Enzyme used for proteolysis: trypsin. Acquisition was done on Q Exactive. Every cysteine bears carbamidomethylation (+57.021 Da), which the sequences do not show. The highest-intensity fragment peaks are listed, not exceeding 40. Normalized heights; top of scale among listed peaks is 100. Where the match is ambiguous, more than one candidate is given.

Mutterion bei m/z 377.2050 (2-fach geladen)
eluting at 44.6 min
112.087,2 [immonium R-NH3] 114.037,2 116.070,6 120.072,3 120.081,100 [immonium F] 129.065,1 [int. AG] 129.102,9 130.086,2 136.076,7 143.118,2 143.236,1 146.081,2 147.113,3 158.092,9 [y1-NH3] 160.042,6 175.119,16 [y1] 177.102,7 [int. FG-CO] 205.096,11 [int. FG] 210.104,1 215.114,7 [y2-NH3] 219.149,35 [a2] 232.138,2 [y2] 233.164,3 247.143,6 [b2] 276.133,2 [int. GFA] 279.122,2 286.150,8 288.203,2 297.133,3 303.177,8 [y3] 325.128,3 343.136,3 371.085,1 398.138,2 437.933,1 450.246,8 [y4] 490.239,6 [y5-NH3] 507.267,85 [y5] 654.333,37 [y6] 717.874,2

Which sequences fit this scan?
{"VFGFAGR": "99%"}

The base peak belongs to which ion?
The signal at m/z 120.081 is annotated immonium F: the immonium ion of phenylalanine.

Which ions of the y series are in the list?
y1, y2, y3, y4, y5 and y6.